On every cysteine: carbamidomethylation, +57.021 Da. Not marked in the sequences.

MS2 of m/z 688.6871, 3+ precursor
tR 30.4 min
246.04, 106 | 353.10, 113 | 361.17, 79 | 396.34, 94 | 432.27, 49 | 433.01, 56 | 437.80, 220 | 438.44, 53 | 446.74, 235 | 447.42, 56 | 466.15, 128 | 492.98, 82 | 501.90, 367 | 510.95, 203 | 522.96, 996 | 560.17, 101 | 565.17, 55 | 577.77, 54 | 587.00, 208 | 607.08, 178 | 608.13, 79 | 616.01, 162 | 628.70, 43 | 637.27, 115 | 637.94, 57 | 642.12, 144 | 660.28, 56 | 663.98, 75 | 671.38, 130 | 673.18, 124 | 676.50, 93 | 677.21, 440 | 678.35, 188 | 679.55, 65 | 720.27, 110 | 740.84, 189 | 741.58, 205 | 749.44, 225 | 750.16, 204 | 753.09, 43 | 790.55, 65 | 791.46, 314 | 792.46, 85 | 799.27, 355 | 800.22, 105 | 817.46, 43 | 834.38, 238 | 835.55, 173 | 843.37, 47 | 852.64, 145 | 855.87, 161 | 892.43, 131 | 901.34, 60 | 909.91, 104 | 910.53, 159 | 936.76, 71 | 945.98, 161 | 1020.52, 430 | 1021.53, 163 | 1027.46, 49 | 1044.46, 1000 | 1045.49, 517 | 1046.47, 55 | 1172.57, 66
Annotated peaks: 246.04 y2, 361.17 y3, 432.27 y4, 560.17 y5, 720.27 y6, 834.38 y7, 1044.46 y9, 522.96 y9^2+, 1172.57 y10, 587.00 y10^2+, 637.27 y11^2+, 791.46 b8, 396.34 b8^2+, 446.74 b9^2+, 1020.52 b10, 510.95 b10^2+, 616.01 b12^2+, 673.18 b13^2+, 753.09 b14^2+, 852.64 b16^2+, 909.91 b17^2+, 1027.46 y9-NH3, 577.77 y10-H2O^2+, 660.28 b7-H2O, 437.80 b9-H2O^2+, 501.90 b10-H2O^2+, 607.08 b12-H2O^2+, 892.43 b9 or y16^2+, 792.46 b8 iso1, 1021.53 b10 iso1, 1045.49 y9 iso1
First choice: GHSLPSVLTQPINCQADAR, probability 99%
Modified residues: only the fixed ones
Monoisotopic mass: 2063.0218 Da
Precursor mass error: +8.5 ppm
Bonds covered: 9 of 18
Source protein: RNA-binding protein involved in heterochromatin assembly dri1 (dri1, O13801)
Organism: Schizosaccharomyces pombe
Observed mass: 2063.039 Da

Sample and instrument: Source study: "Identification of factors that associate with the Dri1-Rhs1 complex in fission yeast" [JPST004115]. Taxonomy: Schizosaccharomyces pombe. Sample conditions: treatment: Dri1-Rhs1 complex pull-down. Cleavage enzyme: trypsin. Mass spectrometer: LTQ Orbitrap. Low-resolution MS/MS; allow 0.5 m/z on fragment masses.